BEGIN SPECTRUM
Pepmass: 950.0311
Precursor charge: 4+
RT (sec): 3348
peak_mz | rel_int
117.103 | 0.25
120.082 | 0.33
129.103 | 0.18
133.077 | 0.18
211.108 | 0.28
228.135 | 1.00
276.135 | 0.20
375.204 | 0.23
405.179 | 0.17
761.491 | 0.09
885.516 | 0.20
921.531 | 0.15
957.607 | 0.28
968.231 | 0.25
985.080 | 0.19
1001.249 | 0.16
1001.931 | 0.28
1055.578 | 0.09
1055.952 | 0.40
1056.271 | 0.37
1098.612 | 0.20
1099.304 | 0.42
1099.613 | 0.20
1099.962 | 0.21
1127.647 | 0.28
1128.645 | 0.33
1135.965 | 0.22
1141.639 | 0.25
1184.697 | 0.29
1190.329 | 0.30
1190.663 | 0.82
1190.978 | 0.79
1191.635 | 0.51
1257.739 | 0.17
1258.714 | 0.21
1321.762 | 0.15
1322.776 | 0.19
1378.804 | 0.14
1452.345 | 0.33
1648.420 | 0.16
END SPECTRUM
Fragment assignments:
120.082: imm(F)
129.103: y(1)-H2O
211.108: b(2)-NH3
228.135: b(2)
375.204: b(3)
405.179: int. FQE
761.491: y(6)
885.516: y(15)^2+
957.607: y(8)
968.231: y(25)^3+
985.080: y(17)^2+
1001.249: y(26)^3+
1098.612: y(28)^3+
1127.647: y(20)^2+
1190.329: y(30)^3+
1190.663: y(30)^3+ iso1
1257.739: y(22)^2+
1321.762: y(23)^2+
Suggested sequence: VQFQEYVFLQFLGLDKAPSPQKFQPVPYILKK as its M+1 isotope (fairly high, 85%); anything else (very low, 15%)
Modified residues: none
Elemental formula: C185H279N41O45
Matched intensity: 46%
Source protein: Growth/differentiation factor 3 (GDF3, Q9NR23)
Residues: 22-53

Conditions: This sample is of Homo sapiens origin. Dissociation method: HCD.